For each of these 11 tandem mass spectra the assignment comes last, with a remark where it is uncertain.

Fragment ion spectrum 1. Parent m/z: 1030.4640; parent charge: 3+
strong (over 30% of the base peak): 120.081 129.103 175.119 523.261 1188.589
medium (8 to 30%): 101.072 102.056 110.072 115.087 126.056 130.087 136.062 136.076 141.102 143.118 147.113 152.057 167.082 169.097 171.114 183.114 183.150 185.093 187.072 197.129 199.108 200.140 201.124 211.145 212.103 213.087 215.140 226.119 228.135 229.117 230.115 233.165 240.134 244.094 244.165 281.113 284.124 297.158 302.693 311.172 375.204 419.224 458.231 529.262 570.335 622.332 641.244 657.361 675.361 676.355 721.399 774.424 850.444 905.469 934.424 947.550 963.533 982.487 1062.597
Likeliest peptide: KAEEAKPDDDS(ph)GQDDDTQVLEVVNSFR at M+2
How sure: 45%
Not ruled out: KAEEAKPDDDSGQDDDT(ph)QVLEVVNSFR at M+2, 40%
From protein: Uncharacterized protein (NCU04813, Q7S6M2); Residues: 56-82; Species: Neurospora crassa; Precursor neutral mass: 3088.370 Da (M+2 peak)
What each peak is for the first candidate:
101.072,imm(Q)
102.056,imm(E)
120.081,imm(F)
175.119,y(1)
183.114,b(2)-NH3
200.140,b(2)
311.172,b(3)-H2O
458.231,b(4)
523.261,y(4)
529.262,b(5)
622.332,y(5)
657.361,b(6)
721.399,y(6)
850.444,y(7)
963.533,y(8)
1062.597,y(9)

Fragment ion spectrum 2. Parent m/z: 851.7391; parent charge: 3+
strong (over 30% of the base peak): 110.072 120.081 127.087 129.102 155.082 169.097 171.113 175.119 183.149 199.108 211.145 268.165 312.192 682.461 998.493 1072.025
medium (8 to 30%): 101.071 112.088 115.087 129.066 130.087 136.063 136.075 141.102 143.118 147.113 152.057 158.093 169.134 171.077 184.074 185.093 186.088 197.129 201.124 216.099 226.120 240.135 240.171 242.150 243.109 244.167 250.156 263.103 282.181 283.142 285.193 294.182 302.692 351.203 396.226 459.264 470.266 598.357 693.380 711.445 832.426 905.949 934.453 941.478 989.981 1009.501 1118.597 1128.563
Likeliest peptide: TPLFNAFSQARPDS(ph)GHGRPTTSK at M+1
How sure: 30%
Not ruled out: TPLFNAFSQARPDSGHGRPT(ph)TSK at M+1, 25%; TPLFNAFSQARPDSGHGRPTTS(ph)K at M+1, 15%; TPLFNAFSQARPDSGHGRPTT(ph)SK at M+1, 10%
Precursor neutral mass: 2552.195 Da (M+1 peak)
What each peak is for the first candidate:
101.071,imm(Q)
110.072,imm(H)
112.088,imm(R-NH3)
120.081,imm(F)
129.102,y(1)-H2O
130.087,y(1)-NH3
147.113,y(1)
171.113,a(2)
199.108,b(2)
294.182,b(3)-H2O
312.192,b(3)
459.264,b(4)
832.426,y(16)-H3PO4 2+
905.949,y(17)-H3PO4 2+
941.478,y(18)-H3PO4 2+
998.493,y(19)-H3PO4 2+
1009.501,y(10)-H3PO4
1072.025,y(20)-H3PO4 2+
1128.563,y(21)-H3PO4 2+

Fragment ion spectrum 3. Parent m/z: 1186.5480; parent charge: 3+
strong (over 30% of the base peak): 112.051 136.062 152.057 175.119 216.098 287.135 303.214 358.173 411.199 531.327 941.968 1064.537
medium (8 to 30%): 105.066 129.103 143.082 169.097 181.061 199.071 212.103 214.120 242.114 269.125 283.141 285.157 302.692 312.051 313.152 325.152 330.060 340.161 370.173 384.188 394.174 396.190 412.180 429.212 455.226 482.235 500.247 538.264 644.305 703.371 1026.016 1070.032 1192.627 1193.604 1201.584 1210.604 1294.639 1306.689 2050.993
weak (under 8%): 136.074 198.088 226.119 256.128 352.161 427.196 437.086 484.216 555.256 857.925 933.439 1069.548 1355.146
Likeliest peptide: SQAAAASGASS(ph)PAPNASPAPASSAYNKPYTGDVEKR at M+1
How sure: 80%
Not ruled out: SQAAAASGAS(ph)SPAPNASPAPASSAYNKPYTGDVEKR at M+1, 20%
From protein: Transcription elongation factor (NCU02563, Q7SHQ2); Residues: 88-123; Species: Neurospora crassa; Precursor neutral mass: 3556.622 Da (M+1 peak)
What each peak is for the first candidate:
136.074,imm(Y)
143.082,int. AA
169.097,int. PA
175.119,y(1)
198.088,b(2)-H2O
199.071,b(2)-NH3
212.103,int. PN
214.120,int. AAA
216.098,b(2)
256.128,int. ASP
269.125,b(3)-H2O
283.141,int. APN
285.157,int. AAAA
287.135,b(3)
303.214,y(2)
340.161,b(4)-H2O
358.173,b(4)
370.173,int. PNAS
411.199,b(5)-H2O
412.180,b(5)-NH3
429.212,b(5)
482.235,b(6)-H2O
500.247,b(6)
531.327,y(4)
538.264,int. PAPNAS
644.305,b(8)
703.371,y(6)
857.925,y(15) 2+
941.968,y(17) 2+
1026.016,y(19) 2+
1064.537,y(9)
1192.627,y(10)
1201.584,y(23)-H2O 2+
1210.604,y(23) 2+
1294.639,y(25) 2+
1306.689,y(11)

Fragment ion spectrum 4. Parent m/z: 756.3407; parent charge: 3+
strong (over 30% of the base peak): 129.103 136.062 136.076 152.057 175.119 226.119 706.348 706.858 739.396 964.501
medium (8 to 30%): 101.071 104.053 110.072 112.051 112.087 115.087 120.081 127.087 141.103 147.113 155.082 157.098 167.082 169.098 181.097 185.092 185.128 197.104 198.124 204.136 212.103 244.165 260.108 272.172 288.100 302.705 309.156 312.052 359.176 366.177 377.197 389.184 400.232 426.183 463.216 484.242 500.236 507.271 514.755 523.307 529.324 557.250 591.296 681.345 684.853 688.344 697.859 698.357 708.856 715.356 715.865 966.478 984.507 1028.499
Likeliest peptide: unknown
Precursor neutral mass: 2266.000 Da

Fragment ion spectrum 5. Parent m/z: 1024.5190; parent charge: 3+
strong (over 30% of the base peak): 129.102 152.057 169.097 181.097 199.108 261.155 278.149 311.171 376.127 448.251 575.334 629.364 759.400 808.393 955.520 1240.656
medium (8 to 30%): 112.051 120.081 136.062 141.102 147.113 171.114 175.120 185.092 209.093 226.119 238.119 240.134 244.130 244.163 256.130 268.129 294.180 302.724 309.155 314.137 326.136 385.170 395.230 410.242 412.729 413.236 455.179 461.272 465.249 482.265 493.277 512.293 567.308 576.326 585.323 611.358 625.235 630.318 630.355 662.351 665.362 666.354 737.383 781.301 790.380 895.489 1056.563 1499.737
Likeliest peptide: STPTLTTAPAAAVTTAPPT(ph)PSTPTQPASLNK at M+1
How sure: 90%
Backbone bonds with an ion: 8 of 30; From protein: Vesicle-mediated transporter (NCU01878, Q7SHC8); Residues: 480-510; Species: Neurospora crassa; Precursor neutral mass: 3070.535 Da (M+1 peak)
What each peak is:
129.102,y(1)-H2O
147.113,y(1)
238.119,int. PAS-H2O
240.134,int. APA
244.130,y(2)-NH3
256.130,int. PAS
261.155,y(2)
268.129,b(3)-H2O
311.171,int. APAA
376.127,int. PPT(ph)
410.242,int. PAAAV
461.272,y(4)
482.265,b(5)-H2O
585.323,int. PTLTTA
611.358,y(6)-H2O
629.364,y(6)
662.351,y(13)-H3PO4 2+
759.400,y(15)-H3PO4 2+
808.393,y(15) 2+
955.520,y(9)
1056.563,y(10)
1240.656,y(12)

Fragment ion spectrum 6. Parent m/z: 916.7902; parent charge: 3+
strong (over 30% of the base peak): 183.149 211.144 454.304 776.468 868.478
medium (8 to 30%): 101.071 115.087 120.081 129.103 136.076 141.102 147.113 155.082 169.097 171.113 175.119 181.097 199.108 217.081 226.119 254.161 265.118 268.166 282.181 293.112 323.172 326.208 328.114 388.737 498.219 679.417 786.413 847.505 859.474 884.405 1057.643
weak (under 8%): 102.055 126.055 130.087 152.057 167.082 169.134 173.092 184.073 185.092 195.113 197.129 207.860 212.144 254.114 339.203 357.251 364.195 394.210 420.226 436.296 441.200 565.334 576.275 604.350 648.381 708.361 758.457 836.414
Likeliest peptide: DDPLGPLGASTPTATDT(ph)PLAPPQPPLK at M+1
How sure: 40%
Not ruled out: DDPLGPLGAST(ph)PTATDTPLAPPQPPLK at M+1, 25%; DDPLGPLGAS(ph)TPTATDTPLAPPQPPLK at M+1, 10%; DDPLGPLGASTPTAT(ph)DTPLAPPQPPLK at M+1, 10%
From protein: Vacuolar protein sorting-associated protein Vps5 (NCU04137, F5HEM8); Residues: 73-99; Species: Neurospora crassa; Precursor neutral mass: 2747.349 Da (M+1 peak)
What each peak is for the first candidate:
101.071,imm(Q)
129.103,y(1)-H2O
130.087,y(1)-NH3
147.113,y(1)
268.166,int. PLG
282.181,int. PLA
323.172,int. PPQ
328.114,b(3)
339.203,int. PLGA
357.251,y(3)
388.737,y(7) 2+
394.210,int. APPQ
420.226,int. PPQP
436.296,y(4)-H2O
441.200,b(4)
454.304,y(4)
498.219,b(5)
565.334,y(5)-NH3
604.350,int. PLAPPQ
679.417,y(6)
708.361,b(7)
776.468,y(7)
836.414,b(9)
847.505,y(8)
1057.643,y(10)

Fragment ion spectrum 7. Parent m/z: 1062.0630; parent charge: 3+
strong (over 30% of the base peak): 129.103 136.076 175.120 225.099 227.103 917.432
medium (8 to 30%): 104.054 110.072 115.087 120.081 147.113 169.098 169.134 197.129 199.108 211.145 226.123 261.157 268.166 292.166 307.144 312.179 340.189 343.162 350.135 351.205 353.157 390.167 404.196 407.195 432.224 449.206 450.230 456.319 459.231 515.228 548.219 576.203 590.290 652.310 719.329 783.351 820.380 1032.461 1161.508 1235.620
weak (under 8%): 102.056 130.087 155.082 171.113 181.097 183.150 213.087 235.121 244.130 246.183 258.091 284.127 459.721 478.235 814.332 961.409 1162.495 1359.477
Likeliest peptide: YKDAYDDDDEDNMS(ph)TYEDPTEMFHR at M+2
How sure: 45%
Not ruled out: YKDAYDDDDEDNMST(ph)YEDPTEMFHR at M+2, 20%; YKDAY(ph)DDDDEDNMSTYEDPTEMFHR at M+2, 10%; YKDAYDDDDEDNMSTY(ph)EDPTEMFHR at M+2, 10%
From protein: Peroxisomal membrane protein PEX14 (pex33, Q7RY61); Residues: 241-265; Species: Neurospora crassa; Precursor neutral mass: 3183.167 Da (M+2 peak)
What each peak is for the first candidate:
102.056,imm(E)
104.054,imm(M)
110.072,imm(H)
120.081,imm(F)
136.076,imm(Y)
175.120,y(1)
292.166,b(2)
312.179,y(2)
350.135,int. DAY
390.167,b(3)-NH3
407.195,b(3)
478.235,b(4)
590.290,y(4)
719.329,y(5)
820.380,y(6)
917.432,y(7)
1032.461,y(8)
1161.508,y(9)

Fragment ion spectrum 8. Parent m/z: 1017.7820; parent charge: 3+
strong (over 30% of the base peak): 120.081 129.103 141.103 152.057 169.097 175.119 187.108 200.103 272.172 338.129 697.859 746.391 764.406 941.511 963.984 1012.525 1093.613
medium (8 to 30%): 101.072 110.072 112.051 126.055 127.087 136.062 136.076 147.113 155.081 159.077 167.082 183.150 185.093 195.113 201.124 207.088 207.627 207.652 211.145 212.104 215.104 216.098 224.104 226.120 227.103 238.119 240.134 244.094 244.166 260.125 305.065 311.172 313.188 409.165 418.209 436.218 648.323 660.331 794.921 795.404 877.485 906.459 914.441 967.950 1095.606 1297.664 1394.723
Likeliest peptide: AQLAELES(ph)ASSESDDGSTDEAIAQTAAFR at M+1
How sure: 15%
Not ruled out: AQLAELESASSESDDGST(ph)DEAIAQTAAFR at M+1, 10%; AQLAELESASSESDDGS(ph)TDEAIAQTAAFR at M+1, 5%; AQLAELESAS(ph)SESDDGSTDEAIAQTAAFR at M+1, 5%
Precursor neutral mass: 3050.324 Da (M+1 peak)
What each peak is for the first candidate:
101.072,imm(Q)
120.081,imm(F)
175.119,y(1)
200.103,b(2)
313.188,b(3)
746.391,y(7)-H2O
764.406,y(7)
877.485,y(8)

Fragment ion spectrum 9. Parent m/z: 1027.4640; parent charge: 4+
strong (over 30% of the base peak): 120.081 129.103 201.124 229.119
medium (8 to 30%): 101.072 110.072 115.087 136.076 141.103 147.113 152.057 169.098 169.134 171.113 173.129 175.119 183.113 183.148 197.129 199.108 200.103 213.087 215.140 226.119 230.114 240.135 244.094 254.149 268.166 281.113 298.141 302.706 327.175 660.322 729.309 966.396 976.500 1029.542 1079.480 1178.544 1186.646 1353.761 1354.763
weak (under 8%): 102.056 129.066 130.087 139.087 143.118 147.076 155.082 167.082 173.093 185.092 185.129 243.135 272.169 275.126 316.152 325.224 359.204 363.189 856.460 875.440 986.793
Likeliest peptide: DISSSS(ph)MSGSLELSKEDKDGDFAEGLESFTSKPAESEK at M+2
How sure: 15%
Not ruled out: DISSSSMS(ph)GSLELSKEDKDGDFAEGLESFTSKPAESEK at M+2, 10%; DISSSSMSGS(ph)LELSKEDKDGDFAEGLESFTSKPAESEK at M+2, 10%; DISSS(ph)SMSGSLELSKEDKDGDFAEGLESFTSKPAESEK at M+2, 10%
Precursor neutral mass: 4105.827 Da (M+2 peak)
What each peak is for the first candidate:
102.056,imm(E)
120.081,imm(F)
129.103,y(1)-H2O
130.087,y(1)-NH3
147.113,y(1)
173.093,y(3)-H2O 2+
201.124,a(2)
229.119,b(2)
298.141,b(3)-H2O
316.152,b(3)
363.189,y(3)
660.322,y(6)
875.440,y(8)
976.500,y(9)

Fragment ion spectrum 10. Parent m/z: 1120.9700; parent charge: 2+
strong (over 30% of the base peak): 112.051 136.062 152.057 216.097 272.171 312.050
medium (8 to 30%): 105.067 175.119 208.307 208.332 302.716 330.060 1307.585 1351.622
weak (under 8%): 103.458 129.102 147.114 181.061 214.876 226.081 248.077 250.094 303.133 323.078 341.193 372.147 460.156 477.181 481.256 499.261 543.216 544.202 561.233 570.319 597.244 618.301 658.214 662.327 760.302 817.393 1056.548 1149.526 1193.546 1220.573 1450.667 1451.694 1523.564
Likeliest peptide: SQSSNGMVSASSSAAQYGTS(ph)PR at M+1
How sure: 99%
Backbone bonds with an ion: 7 of 21; From protein: DUF8035 domain-containing protein (NCU09502, Q7S1G9); Residues: 364-385; Species: Neurospora crassa; Precursor neutral mass: 2239.925 Da (M+1 peak)
What each peak is:
175.119,y(1)
216.097,b(2)
272.171,y(2)
303.133,b(3)
341.193,y(3)-H3PO4
372.147,b(4)-H2O
499.261,y(5)-H3PO4
543.216,b(6)-H2O
544.202,b(6)-NH3
561.233,b(6)
597.244,y(5)
662.327,y(6)-H3PO4
760.302,y(6)
1193.546,y(12)-H3PO4
1351.622,y(14)-H3PO4
1450.667,y(15)-H3PO4

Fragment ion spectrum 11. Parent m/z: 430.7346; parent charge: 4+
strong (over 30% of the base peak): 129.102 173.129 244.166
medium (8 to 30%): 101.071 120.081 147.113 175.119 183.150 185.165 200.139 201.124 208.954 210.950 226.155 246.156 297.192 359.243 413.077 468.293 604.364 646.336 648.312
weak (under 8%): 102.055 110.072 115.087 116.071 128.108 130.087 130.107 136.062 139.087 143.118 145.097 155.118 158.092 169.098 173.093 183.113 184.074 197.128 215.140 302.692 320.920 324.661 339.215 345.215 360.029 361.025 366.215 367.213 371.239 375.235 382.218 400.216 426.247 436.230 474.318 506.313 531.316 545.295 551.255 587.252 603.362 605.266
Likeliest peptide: TVAKPAKS(ph)PITAETPK at M+1
How sure: 85%
Backbone bonds with an ion: 6 of 15; From protein: Mucin-7 (NCU02952, Q7SHF2); Residues: 212-227; Species: Neurospora crassa; Precursor neutral mass: 1718.909 Da (M+1 peak)
What each peak is:
102.055,imm(E)
129.102,y(1)-H2O
130.087,y(1)-NH3
130.107,y(1)-H2O 13C
147.113,y(1)
173.129,a(2)
183.113,b(2)-H2O
201.124,b(2)
226.155,y(2)-H2O
244.166,y(2)
297.192,int. AKP
345.215,y(3)
545.295,y(5)
646.336,y(6)

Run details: Species: Neurospora crassa. Protease for the digest: trypsin. Instrument: Q Exactive.